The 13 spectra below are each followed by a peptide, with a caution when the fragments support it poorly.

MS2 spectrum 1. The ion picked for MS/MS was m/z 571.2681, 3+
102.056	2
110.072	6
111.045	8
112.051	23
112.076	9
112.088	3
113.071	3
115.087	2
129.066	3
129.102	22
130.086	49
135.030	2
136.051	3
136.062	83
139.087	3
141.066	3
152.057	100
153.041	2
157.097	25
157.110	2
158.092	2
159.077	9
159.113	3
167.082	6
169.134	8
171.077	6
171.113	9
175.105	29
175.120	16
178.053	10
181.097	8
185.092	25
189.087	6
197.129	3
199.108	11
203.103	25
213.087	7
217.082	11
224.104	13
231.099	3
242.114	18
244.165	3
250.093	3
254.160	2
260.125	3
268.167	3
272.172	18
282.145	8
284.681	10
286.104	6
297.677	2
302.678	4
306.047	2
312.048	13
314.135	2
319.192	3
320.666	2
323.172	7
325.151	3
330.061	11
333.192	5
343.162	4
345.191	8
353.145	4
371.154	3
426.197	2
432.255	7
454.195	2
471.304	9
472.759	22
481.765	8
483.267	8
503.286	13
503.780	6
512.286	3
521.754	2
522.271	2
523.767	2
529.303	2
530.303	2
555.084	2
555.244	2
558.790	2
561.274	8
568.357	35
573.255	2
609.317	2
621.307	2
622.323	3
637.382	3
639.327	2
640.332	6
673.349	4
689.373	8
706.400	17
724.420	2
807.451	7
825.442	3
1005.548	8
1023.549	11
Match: TTDDYSVNDPLGMKR (confidence 0.60); something unlisted (confidence 0.40)
Identified fragments:
Imm-R-NH3 112.088
y1-H2O 157.110
y1-NH3 158.092
a2 175.105
y1 175.120
b2-H2O 185.092
b2 203.103
y5++ 302.678
y10++ 558.790
y11++ 640.332

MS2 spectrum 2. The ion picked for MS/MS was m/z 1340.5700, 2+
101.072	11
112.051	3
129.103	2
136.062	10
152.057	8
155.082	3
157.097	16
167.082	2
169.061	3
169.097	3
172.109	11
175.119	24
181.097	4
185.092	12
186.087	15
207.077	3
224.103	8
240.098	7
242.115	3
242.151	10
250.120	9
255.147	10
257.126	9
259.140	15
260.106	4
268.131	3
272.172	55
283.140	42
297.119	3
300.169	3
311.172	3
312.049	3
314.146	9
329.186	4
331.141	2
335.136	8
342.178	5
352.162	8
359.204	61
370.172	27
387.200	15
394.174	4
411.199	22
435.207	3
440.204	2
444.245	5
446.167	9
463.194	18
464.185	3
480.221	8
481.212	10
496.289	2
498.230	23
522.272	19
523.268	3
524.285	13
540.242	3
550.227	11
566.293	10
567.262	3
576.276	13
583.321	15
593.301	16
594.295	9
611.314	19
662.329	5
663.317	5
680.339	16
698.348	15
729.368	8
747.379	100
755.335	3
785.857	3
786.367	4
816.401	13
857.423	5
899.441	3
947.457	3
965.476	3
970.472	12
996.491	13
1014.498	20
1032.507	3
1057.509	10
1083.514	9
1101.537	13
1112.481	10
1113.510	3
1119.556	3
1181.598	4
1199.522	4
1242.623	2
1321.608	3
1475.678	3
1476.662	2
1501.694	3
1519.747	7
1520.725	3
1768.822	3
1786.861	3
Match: SPGQQLSPTS[Phospho]PTGYSPTS[Phospho]PQYSPR (confidence 0.65); SPGQQLSPT[Phospho]SPTGYSPTS[Phospho]PQYSPR (confidence 0.20); SPGQQLSPTSPT[Phospho]GYSPTS[Phospho]PQYSPR (confidence 0.10)
The peaks do not settle the modification site.
Protein: DNA-directed RNA polymerase subunit (NCU02103, Q7SDN0)
Identified fragments (best match):
Imm-Q 101.072
internal PG 155.082
a2 157.097
b2-H2O 167.082
y1 175.119
b2 185.092
internal GQ 186.087
b3-H2O 224.103
b3 242.115
internal QL 242.151
y2-NH3 255.147
internal QQ 257.126
y2 272.172
internal PGQ 283.140
internal GQQ 314.146
y3-NH3 342.178
b4-H2O 352.162
y3 359.204
b4 370.172
internal PGQQ 411.199
b5-H2O 480.221
b5 498.230
y4 522.272
internal PGQQL 524.285
a6 583.321
b6-H2O 593.301
b6 611.314
b7-H2O 680.339
b7 698.348
y6-H2O 729.368
y6 747.379
y7-H3PO4 816.401
b10-H3PO4 965.476
y9-H3PO4 1014.498
y10-H3PO4 1101.537
y9 1112.481
y12-H3PO4 1321.608

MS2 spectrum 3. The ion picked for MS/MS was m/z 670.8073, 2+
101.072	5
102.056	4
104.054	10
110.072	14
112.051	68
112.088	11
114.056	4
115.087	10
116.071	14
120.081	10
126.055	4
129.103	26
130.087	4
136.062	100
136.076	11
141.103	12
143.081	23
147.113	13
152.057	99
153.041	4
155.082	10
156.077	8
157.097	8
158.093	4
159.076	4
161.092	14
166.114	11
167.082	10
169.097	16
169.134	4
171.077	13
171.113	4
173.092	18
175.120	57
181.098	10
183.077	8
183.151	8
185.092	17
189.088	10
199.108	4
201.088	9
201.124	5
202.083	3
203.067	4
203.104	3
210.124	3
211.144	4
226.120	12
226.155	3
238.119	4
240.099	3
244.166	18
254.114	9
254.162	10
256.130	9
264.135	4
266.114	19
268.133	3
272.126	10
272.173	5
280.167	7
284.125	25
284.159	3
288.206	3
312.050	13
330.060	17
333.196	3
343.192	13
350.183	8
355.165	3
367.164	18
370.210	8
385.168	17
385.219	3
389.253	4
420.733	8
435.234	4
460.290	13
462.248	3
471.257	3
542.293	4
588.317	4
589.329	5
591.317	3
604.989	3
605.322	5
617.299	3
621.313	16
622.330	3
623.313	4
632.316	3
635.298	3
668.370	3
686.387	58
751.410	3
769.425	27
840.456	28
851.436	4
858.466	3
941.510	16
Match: [Acetyl]-ASTTAT[Phospho]PEATLR (confidence 0.99)
Mods: acetylation on the N-terminus and phosphorylation on T6 | Protein: Dolichyl-phosphate-mannose--protein mannosyltransferase (NCU09332, Q7SD53) | Residues the ladder does not order: T3-T6
Identified fragments:
Imm-E 102.056
Imm-R-NH3 112.088
b1 114.056
y1-NH3 158.093
a2 173.092
y1 175.120
b2-H2O 183.077
b2 201.088
b3-H2O 284.125
y2 288.206
y7-H3PO4++ 385.219
y3 389.253
y8-H3PO4++ 420.733
y4 460.290
y9-H3PO4++ 471.257
y5 589.329
y6-H2O 668.370
y6 686.387
y7-H3PO4 769.425
y8-H3PO4 840.456
y9-H3PO4 941.510

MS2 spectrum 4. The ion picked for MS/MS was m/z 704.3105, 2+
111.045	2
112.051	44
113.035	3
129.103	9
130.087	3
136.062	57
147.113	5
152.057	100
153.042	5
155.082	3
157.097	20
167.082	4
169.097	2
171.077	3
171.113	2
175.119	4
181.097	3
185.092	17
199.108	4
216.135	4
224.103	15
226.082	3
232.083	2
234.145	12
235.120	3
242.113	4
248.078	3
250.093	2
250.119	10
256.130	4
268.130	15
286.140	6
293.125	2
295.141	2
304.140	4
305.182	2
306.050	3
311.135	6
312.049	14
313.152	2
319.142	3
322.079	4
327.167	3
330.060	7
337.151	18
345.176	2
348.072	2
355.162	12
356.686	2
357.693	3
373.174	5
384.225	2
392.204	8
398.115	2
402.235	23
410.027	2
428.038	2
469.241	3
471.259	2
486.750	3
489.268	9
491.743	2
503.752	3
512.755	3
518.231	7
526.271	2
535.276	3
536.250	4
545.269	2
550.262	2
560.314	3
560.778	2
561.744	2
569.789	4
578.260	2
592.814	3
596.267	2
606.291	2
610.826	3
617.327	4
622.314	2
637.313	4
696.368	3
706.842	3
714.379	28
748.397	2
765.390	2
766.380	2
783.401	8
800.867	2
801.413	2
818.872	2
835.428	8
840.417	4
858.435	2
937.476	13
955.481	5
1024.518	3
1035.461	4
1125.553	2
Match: SPTSPGS[Phospho]PGASPASK (confidence 0.99)
Mods: phosphorylation on S7 | Protein: Uncharacterized protein (NCU01283, V5IMD1) | Residues the ladder does not order: S1-P2, P5-S7, G9-A10
Identified fragments:
y1-H2O 129.103
y1-NH3 130.087
y1 147.113
a2 157.097
b2-H2O 167.082
b2 185.092
y2-H2O 216.135
internal SPG-H2O 224.103
y2 234.145
internal SPG 242.113
internal ASP 256.130
b3-H2O 268.130
b3 286.140
y3 305.182
internal PGAS 313.152
internal PGS[Phospho] 322.079
internal ASPA 327.167
a4 345.176
b4-H2O 355.162
y8++ 357.693
b4 373.174
y4-H2O 384.225
y9-H3PO4++ 392.204
y4 402.235
y11-H3PO4++ 469.241
y5-H2O 471.259
y5 489.268
y12-H3PO4++ 512.755
y11++ 518.231
y12++ 561.744
b7-H3PO4 596.267
y7 617.327
y8-H2O 696.368
y8 714.379
y9-H3PO4 783.401
y10-H3PO4 840.417
y11-H3PO4 937.476
y11 1035.461
y13-H3PO4 1125.553

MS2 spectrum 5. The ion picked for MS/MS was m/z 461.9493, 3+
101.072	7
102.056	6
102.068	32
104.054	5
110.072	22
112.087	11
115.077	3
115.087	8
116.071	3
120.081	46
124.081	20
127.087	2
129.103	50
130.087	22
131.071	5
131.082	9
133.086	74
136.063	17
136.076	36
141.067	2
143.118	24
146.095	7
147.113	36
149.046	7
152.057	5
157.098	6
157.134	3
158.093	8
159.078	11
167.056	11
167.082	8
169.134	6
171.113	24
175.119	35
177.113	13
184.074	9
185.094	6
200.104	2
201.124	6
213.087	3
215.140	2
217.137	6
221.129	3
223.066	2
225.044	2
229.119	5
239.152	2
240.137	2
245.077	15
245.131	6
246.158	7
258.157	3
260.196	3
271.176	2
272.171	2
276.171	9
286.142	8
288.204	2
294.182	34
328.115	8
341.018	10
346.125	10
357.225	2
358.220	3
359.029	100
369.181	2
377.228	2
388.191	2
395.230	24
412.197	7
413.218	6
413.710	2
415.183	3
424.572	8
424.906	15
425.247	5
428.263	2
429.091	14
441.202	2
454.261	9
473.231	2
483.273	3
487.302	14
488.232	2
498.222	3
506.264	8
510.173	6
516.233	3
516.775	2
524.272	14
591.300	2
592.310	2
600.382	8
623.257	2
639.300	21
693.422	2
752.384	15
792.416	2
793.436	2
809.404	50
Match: LDEGIKKIAGLAR (confidence 0.90)
Mods: none | Protein: 2',3'-cyclic-nucleotide 3'-phosphodiesterase (cpd-7, Q7S724) | Residues the ladder does not order: L1-D2, E3-G4, I5-K7, A9-L11
Identified fragments:
Imm-E 102.056
Imm-R-NH3 112.087
y1-NH3 158.093
y1 175.119
a2 201.124
b2 229.119
y2 246.158
b4 415.183
y5 487.302
y6 600.382

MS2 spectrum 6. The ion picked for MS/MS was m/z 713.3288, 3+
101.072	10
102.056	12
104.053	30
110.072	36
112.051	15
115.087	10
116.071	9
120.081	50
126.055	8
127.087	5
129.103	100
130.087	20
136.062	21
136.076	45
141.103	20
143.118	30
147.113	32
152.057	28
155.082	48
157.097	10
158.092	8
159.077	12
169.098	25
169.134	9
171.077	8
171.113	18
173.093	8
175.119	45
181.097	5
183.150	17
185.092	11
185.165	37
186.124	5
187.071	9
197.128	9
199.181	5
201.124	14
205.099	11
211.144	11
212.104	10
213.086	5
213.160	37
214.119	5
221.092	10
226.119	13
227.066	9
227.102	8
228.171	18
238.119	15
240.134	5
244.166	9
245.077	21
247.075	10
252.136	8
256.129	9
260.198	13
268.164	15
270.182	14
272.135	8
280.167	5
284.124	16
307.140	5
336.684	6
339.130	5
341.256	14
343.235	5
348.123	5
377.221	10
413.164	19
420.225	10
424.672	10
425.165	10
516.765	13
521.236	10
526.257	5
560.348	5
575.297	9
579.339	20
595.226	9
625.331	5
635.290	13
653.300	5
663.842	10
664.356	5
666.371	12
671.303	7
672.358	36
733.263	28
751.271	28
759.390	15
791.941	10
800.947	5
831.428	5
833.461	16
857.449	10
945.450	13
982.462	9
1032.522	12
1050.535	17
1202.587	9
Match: LVVNPDGSVT[Phospho]MDASPADEIK (confidence 0.65); LVVNPDGS[Phospho]VTMDASPADEIK (confidence 0.25)
The peaks do not settle the modification site.
Protein: Eukaryotic translation initiation factor 2 beta subunit (NCU04640, V5IMJ8)
Identified fragments (best match):
Imm-E 102.056
Imm-M 104.053
y1-H2O 129.103
y1-NH3 130.087
y1 147.113
a2 185.165
b2 213.160
y2 260.198
y6++ 336.684
y6 672.358
y7 759.390
y9 945.450

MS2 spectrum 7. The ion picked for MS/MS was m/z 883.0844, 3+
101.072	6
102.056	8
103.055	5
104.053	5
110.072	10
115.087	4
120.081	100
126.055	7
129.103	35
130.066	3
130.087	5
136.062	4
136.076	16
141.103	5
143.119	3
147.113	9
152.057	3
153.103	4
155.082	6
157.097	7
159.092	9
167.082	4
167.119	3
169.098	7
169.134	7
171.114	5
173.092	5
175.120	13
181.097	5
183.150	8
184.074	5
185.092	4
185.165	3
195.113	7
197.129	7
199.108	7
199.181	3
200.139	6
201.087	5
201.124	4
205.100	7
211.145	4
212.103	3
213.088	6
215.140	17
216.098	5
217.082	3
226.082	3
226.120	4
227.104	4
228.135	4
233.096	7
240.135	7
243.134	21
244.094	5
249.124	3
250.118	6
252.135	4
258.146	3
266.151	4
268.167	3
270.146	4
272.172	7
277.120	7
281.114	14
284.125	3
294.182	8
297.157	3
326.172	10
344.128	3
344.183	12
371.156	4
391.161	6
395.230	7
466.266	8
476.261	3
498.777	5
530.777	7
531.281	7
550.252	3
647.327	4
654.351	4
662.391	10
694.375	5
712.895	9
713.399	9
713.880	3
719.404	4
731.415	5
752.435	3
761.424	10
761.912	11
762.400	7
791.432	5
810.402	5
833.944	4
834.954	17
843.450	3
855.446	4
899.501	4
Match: LETMFENYPPPEEIKS[Phospho]PVATFK (confidence 0.90)
Mods: phosphorylation on S16 | Protein: PHD-type domain-containing protein (NCU00070, Q7RX80) | Residues the ladder does not order: L1-E2, M4-Y8, P9-S16, P17-V18
Identified fragments:
Imm-E 102.056
Imm-M 104.053
Imm-F 120.081
y1-H2O 129.103
y1-NH3 130.087
Imm-Y 136.076
y1 147.113
a2 215.140
b2 243.134
internal PVA 268.167
y2 294.182
b3-H2O 326.172
b3 344.183
internal FEN 391.161
y3 395.230
y4 466.266
internal PPPEE 550.252
y6 662.391
internal PPEEIK 694.375
y13-H3PO4++ 712.895
y13-H3PO4++ isotope 713.399
y7-H3PO4 731.415
y14-H3PO4++ 761.424
y14++ 810.402

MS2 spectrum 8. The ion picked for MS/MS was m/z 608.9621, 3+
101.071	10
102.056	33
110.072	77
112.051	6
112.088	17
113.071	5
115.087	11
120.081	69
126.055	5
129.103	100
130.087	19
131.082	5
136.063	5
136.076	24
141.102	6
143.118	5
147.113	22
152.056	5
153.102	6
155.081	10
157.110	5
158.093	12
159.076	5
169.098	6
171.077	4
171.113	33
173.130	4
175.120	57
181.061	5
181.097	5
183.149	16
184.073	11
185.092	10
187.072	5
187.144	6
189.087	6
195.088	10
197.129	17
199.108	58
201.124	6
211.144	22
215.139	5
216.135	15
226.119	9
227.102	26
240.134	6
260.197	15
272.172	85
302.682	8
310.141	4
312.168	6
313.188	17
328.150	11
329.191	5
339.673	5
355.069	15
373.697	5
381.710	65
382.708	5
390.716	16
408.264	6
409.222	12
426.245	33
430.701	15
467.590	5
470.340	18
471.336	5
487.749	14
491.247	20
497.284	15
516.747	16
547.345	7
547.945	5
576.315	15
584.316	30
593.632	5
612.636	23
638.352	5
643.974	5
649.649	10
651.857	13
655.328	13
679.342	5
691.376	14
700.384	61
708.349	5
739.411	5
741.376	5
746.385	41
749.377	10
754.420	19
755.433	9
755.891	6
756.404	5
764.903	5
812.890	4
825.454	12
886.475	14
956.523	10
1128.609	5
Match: TPEPSKLPDHRQS[Phospho]PR (confidence 0.99)
Mods: phosphorylation on S13 | Protein: non-specific serine/threonine protein kinase (stk-57, V5IM78) | Residues the ladder does not order: T1-P2, P4-D9, H10-S13
Identified fragments:
Imm-Q 101.071
Imm-E 102.056
Imm-H 110.072
Imm-R-NH3 112.088
y1-H2O 157.110
y1-NH3 158.093
a2 171.113
y1 175.120
b2-H2O 181.097
b2 199.108
y2 272.172
b3-H2O 310.141
internal PSK 313.188
b3 328.150
y6-H3PO4++ 381.710
y6++ 430.701
y8-H3PO4++ 487.749
p-H3PO4+++ 576.315
internal PSKLPD 638.352
y11-H3PO4++ 651.857
y12-H3PO4++ 700.384
y12++ 749.377
y13-H3PO4++ 764.903

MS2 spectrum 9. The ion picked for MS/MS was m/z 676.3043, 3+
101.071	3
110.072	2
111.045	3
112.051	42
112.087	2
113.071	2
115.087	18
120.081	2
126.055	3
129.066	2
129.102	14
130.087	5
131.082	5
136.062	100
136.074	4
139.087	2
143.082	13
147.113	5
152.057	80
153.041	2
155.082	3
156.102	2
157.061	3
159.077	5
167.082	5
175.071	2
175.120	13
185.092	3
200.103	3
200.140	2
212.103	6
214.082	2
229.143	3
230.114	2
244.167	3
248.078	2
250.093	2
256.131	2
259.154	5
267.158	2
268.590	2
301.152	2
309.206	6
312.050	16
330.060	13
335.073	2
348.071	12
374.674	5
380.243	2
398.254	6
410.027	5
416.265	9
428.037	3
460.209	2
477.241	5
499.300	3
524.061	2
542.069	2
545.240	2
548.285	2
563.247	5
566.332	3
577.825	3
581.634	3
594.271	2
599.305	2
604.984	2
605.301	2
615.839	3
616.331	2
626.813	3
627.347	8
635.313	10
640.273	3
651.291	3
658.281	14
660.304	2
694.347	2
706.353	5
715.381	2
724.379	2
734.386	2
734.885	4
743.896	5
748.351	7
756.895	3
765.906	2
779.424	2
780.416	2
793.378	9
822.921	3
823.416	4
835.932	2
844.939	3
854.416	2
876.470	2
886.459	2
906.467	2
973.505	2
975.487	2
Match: AAGTT[Phospho]SKRTS[Phospho]LSASASTNR (confidence 0.50); AAGTT[Phospho]S[Phospho]KRTSLSASASTNR (confidence 0.10); AAGTTS[Phospho]KRTS[Phospho]LSASASTNR (confidence 0.10); AAGT[Phospho]TSKRTS[Phospho]LSASASTNR (confidence 0.05); something unlisted (confidence 0.25)
The peaks do not settle the modification site.
Identified fragments (best match):
Imm-R-NH3 112.087
a2 115.087
b2 143.082
y1 175.120
b3 200.103
b4 301.152
y4-NH3 460.209
y4 477.241
y5 548.285
b7-H3PO4 599.305
y6 635.313
y7 706.353
y14-H3PO4++ 724.379
y8 793.378
y9 906.467
y10-H3PO4 975.487

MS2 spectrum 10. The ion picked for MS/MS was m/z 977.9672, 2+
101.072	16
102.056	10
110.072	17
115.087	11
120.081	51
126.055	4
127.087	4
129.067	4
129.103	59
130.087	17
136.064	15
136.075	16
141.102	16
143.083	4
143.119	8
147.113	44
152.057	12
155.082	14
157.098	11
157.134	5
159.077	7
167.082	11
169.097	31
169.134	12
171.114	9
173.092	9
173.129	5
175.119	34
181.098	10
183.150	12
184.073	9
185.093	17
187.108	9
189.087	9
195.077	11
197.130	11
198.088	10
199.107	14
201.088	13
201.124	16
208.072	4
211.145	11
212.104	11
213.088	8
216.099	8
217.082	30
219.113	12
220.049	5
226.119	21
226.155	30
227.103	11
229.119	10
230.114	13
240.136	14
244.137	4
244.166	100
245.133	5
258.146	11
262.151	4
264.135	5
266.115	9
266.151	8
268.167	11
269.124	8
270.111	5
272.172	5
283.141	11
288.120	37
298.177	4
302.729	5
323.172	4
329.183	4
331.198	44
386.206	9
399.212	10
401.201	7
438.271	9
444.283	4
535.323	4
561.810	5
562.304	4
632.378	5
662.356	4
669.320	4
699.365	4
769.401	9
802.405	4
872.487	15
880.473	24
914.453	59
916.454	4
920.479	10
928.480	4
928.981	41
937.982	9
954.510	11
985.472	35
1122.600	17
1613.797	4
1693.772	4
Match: SEAIASSRNS[Phospho]PLSMLSPK (confidence 0.98)
Mods: phosphorylation on S10 | Protein: SURF6-domain-containing protein (NCU06090, Q7S482) | Residues the ladder does not order: S1-E2, A5-R8, P11-L12, S13-M14
Identified fragments:
Imm-E 102.056
y1-H2O 129.103
y1-NH3 130.087
y1 147.113
a2 189.087
b2 217.082
y2-H2O 226.155
y2 244.166
b3-H2O 270.111
b3 288.120
internal PLS 298.177
y3 331.198
b4 401.201
y4 444.283
y6 662.356
b8 802.405
y8 872.487
b9 916.454
p-H3PO4++ 928.981
b10-H3PO4 985.472
b16-H3PO4 1613.797
b16-H2O 1693.772

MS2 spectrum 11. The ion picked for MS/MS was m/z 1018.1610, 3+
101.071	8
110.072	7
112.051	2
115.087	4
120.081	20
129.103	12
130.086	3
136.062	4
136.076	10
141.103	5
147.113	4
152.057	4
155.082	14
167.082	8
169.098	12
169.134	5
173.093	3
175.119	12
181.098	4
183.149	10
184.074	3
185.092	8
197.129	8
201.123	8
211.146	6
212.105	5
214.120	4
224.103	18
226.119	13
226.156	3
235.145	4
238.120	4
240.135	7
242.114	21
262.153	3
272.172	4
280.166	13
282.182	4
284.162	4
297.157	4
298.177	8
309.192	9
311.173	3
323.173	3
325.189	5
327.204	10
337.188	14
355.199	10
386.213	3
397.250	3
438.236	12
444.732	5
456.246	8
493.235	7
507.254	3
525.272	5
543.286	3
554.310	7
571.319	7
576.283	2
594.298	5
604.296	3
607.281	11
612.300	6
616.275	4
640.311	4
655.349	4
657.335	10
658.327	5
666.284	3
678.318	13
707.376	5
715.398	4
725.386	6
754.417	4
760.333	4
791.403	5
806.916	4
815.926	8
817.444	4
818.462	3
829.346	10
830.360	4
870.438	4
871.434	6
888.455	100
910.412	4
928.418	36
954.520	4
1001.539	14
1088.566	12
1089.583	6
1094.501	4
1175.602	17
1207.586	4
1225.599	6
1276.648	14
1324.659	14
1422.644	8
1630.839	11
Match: YVESHSGS[Phospho]VPSLVPGSLTSSLPLANGSSSR (confidence 0.80); YVESHSGSVPS[Phospho]LVPGSLTSSLPLANGSSSR (confidence 0.15); YVESHS[Phospho]GSVPSLVPGSLTSSLPLANGSSSR (confidence 0.05)
The peaks do not settle the modification site.
Protein: MAP kinase kinase kinase (os-4, Q1K904)
Identified fragments (best match):
Imm-H 110.072
Imm-Y 136.076
internal PG 155.082
internal PS-H2O 167.082
internal VP-CO 169.134
y1 175.119
internal LP-CO 183.149
internal PS 185.092
internal VP 197.129
internal SL 201.123
internal LP 211.146
internal PGS-H2O 224.103
a2 235.145
y5-H2O++ 238.120
internal PGS 242.114
y2 262.153
internal PSL-H2O 280.166
internal PLA 282.182
internal VPS 284.162
internal PSL 298.177
internal PGSL 355.199
y9++ 444.732
internal PGSLT 456.246
y5 493.235
y6 607.281
b5 616.275
y7 678.318
b7 760.333
y8 791.403
y17-H2O++ 806.916
y17++ 815.926
b8-H3PO4 829.346
y9-H2O 870.438
y9-NH3 871.434
y9 888.455
b9-H3PO4 928.418
y10 1001.539
y11 1088.566
y12 1175.602
b12-H3PO4 1225.599
y13 1276.648
b13-H3PO4 1324.659
b13 1422.644
y17 1630.839

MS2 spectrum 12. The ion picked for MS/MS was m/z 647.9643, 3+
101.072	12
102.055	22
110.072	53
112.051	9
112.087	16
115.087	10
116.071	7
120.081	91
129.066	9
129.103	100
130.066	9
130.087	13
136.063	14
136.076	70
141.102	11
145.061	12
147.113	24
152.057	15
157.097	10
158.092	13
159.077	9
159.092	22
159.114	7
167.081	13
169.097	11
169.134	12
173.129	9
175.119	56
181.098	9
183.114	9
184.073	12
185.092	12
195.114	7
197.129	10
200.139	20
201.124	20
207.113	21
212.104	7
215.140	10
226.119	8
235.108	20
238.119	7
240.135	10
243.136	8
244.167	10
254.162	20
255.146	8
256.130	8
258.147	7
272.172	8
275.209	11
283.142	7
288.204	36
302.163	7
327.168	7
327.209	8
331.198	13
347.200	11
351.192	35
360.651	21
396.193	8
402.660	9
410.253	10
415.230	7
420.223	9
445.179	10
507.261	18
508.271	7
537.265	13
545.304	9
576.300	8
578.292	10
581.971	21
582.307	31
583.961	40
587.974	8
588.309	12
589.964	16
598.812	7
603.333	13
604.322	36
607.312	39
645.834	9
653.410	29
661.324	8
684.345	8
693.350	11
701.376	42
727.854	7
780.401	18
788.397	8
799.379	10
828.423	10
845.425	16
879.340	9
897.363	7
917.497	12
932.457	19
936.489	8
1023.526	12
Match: HS[Phospho]ISFTSGLSGSPPGAGFR (confidence 0.50); HSIS[Phospho]FTSGLSGSPPGAGFR (confidence 0.30); HSISFT[Phospho]SGLSGSPPGAGFR (confidence 0.15)
The peaks do not settle the modification site.
Protein: Uncharacterized protein (NCU02526, Q7SHT7)
Identified fragments (best match):
Imm-H 110.072
Imm-R-NH3 112.087
Imm-F 120.081
y1-NH3 158.092
y1 175.119
internal PGA 226.119
internal SGL-H2O 240.135
internal SGL 258.147
internal PGAG 283.142
y7++ 351.192
y5 507.261
y6 604.322
y14++ 645.834
y7-NH3 684.345
y7 701.376
y8 788.397
b8-H3PO4 799.379
y9 845.425
b8-H2O 879.340
b8 897.363
y10 932.457

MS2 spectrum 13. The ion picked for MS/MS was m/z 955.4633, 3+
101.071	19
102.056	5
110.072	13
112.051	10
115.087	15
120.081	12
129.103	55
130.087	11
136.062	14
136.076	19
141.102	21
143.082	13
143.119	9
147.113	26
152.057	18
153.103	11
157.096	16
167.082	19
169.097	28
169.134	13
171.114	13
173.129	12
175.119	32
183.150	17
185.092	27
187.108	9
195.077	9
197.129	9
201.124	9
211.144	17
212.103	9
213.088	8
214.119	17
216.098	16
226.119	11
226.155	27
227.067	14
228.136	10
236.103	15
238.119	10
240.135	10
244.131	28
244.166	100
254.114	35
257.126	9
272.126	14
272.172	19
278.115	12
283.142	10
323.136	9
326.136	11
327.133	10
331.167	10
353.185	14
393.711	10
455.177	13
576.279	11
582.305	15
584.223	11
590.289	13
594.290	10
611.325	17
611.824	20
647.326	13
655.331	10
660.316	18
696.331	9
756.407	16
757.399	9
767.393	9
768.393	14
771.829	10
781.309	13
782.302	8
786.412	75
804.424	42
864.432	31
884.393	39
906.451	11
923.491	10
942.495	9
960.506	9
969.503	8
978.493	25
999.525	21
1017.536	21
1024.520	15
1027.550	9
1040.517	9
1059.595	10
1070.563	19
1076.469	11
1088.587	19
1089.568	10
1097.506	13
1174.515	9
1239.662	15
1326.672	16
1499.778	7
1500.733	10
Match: KPLAQQQETSQSPSSVAGGVPLS[Phospho]GTSSR (confidence 0.30); KPLAQQQETSQSPSSVAGGVPLSGTSS[Phospho]R (confidence 0.20); KPLAQQQETSQSPSSVAGGVPLSGTS[Phospho]SR (confidence 0.20); KPLAQQQETSQSPSSVAGGVPLSGT[Phospho]SSR (confidence 0.15)
The peaks do not settle the modification site.
Protein: Zinc finger protein gcs1 (NCU07734, Q7S8Q7)
Identified fragments (best match):
Imm-Q 101.071
Imm-E 102.056
y1 175.119
b4-NH3++ 197.129
internal GGV 214.119
b2 226.155
internal VAG 228.136
internal SPS-H2O 254.114
internal SPS 272.126
y3-H2O 331.167
y8-H3PO4++ 393.711
y6-H3PO4 576.279
b11-H2O++ 611.325
b11-H2O++ isotope 611.824
b12-NH3++ 655.331
y8-H3PO4 786.412
y8 884.393
b8 923.491
y10-H3PO4 942.495
y11-H3PO4 999.525
y12-H3PO4 1070.563
y11 1097.506
b12 1326.672

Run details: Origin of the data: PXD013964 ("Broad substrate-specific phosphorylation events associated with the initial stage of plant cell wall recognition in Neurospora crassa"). The sample was taken from Neurospora crassa. The digesting enzyme was trypsin. MS instrument: Q Exactive.